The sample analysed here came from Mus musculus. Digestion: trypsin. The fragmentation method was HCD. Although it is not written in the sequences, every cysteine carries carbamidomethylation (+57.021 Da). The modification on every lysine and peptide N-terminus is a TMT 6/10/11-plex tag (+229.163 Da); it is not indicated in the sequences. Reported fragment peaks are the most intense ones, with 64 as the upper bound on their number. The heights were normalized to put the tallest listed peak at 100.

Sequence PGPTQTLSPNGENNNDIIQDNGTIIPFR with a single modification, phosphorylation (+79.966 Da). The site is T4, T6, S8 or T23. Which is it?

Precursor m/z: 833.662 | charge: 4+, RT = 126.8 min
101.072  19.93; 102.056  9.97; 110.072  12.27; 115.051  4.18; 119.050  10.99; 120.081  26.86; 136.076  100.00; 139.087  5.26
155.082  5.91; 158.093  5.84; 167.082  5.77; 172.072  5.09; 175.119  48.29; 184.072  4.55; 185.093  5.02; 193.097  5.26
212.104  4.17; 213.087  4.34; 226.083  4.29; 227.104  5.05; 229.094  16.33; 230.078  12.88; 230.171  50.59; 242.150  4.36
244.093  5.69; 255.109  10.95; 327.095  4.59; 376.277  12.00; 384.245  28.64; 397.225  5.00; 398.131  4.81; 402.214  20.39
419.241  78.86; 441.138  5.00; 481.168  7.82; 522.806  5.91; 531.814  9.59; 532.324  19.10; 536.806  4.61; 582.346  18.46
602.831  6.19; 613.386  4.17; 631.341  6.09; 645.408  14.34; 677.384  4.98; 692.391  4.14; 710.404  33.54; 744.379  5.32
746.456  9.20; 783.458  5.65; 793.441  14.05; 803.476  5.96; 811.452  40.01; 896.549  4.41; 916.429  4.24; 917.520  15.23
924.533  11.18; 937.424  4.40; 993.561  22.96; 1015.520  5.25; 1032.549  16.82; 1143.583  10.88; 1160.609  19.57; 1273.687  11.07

Assigned site S8: PGPTQTLS[+79.9663]PNGENNNDIIQDNGTIIPFR. b6+ at 811.452 and b7+ at 924.533 can be explained by S8 but not by T6. Take b4+ at 582.346, b5+ at 710.404 and b6+ at 811.452: this evidence fits S8 and not T4. Checked against y8+ at 917.520, y9+ at 1032.549 and y10+ at 1160.609: S8 fits, no fit for T23.

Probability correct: 99%
Identified fragments:
- immonium Q, 101.072
- immonium E, 102.056
- immonium F, 120.081
- internal-GP, 155.082
- y1-NH3+, 158.093
- internal-NG, 172.072
- y1+, 175.119
- internal-PN, 212.104
- internal-EN-H2O, 226.083
- internal-NN, 229.094
- internal-ND, 230.078
- whole tag, 230.171
- internal-IQ, 242.150
- internal-EN, 244.093
- b2+, 384.245
- y3-NH3+, 402.214
- y3+, 419.241
- y4+, 532.324
- b4+, 582.346
- y5+, 645.408
- b5-H2O+, 692.391
- b5+, 710.404
- y6+, 746.456
- a6+, 783.458
- b6-H2O+, 793.441
- y7+, 803.476
- b6+, 811.452
- y8+, 917.520
- b7+, 924.533
- b8-H3PO4+, 993.561
- y9+, 1032.549
- y10-NH3+, 1143.583
- y10+, 1160.609
- y11+, 1273.687